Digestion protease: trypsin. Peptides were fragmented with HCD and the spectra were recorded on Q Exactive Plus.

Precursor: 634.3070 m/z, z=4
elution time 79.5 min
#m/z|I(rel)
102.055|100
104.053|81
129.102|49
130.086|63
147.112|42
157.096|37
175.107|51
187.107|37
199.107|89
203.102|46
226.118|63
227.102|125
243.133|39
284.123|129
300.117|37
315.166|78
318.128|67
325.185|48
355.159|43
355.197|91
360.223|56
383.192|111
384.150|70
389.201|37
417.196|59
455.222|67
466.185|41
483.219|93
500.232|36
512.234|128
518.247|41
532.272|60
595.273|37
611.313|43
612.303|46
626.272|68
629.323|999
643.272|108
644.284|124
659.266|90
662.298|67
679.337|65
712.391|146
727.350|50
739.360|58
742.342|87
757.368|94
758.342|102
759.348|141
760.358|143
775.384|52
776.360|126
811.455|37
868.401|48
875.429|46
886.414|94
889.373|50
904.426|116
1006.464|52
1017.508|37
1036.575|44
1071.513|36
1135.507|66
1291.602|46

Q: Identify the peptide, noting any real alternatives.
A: TTDVTGSIELPEGVEMVM(+15.99)PGDNVK
P(correct): 95%

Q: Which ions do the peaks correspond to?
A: y1+ = 147.112 | y3+ = 360.223 | y5+ = 532.272 | y6+ = 629.323 | y6++ = 315.166 | y7+ = 776.360 | y8+ = 875.429 | y9+ = 1006.464 | y10+ = 1135.507 | y12+ = 1291.602 | y14++ = 759.348 | b2+ = 203.102 | b3+ = 318.128 | b4+ = 417.196 | b5+ = 518.247 | b7+ = 662.298 | b8+ = 775.384 | b9+ = 904.426 | b10+ = 1017.508 | y1-H2O+ = 129.102 | y1-NH3+ = 130.086 | y6-H2O+ = 611.313 | y6-NH3+ = 612.303 | y7-H2O+ = 758.342 | y10-CH4SO+ = 1071.513 | y14-CH4SO++ = 727.350 | b3-H2O+ = 300.117 | b5-H2O+ = 500.232 | b7-H2O+ = 644.284 | b8-H2O+ = 757.368 | b9-H2O+ = 886.414 | a2+ = 175.107 | a4+ = 389.201 | int(GV) = 157.096 | int(PE-CO) = 199.107 | int(PE) = 227.102 | int(IE) = 243.133 | int(PEG) = 284.123 | int(PEGV) = 383.192 | int(PGDN) = 384.150 | int(PGDNV) = 483.219 | int(PEGVE) = 512.234 | int(PEGVEM) = 643.272 | immonium E = 102.055 | immonium M = 104.053

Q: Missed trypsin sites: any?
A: No.